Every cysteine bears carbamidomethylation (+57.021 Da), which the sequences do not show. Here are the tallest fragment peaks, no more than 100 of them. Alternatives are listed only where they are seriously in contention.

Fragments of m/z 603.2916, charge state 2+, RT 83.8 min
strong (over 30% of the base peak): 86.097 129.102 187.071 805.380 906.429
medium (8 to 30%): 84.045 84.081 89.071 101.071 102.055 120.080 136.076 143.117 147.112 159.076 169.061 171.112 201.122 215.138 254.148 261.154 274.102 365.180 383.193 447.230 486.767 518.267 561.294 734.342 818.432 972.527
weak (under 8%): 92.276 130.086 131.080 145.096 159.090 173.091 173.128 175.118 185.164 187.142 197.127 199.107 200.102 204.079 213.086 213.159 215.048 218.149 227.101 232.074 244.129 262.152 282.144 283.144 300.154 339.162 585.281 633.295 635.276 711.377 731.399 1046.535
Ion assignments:
147.112,y(1)
261.154,y(2)
447.230,y(3)
518.267,y(4)
633.295,y(5)
734.342,y(6)
805.380,y(7)
906.429,y(8)
187.071,b(2)
300.154,b(3)
129.102,y(1)-H2O
130.086,y(1)-NH3
244.129,y(2)-NH3
169.061,b(2)-H2O
282.144,b(3)-H2O
383.193,b(4)-H2O
102.055,a(1)
159.076,a(2)
143.117,internal-GL-CO
145.096,internal-TA-CO
171.112,internal-GL
173.091,internal-TA
187.142,internal-LT-CO
197.127,internal-LT-H2O
215.138,internal-LT
84.045,imm. E-H2O
84.081,imm. K-NH3
86.097,imm. L/I
159.090,imm. W
Rank 1: EGLTATDAWNK (prob. 99%)
Elemental formula: C52H80N14O19; Stretches of unproven order: E1-G2

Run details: Protein cleavage by trypsin. Data were collected on Q Exactive.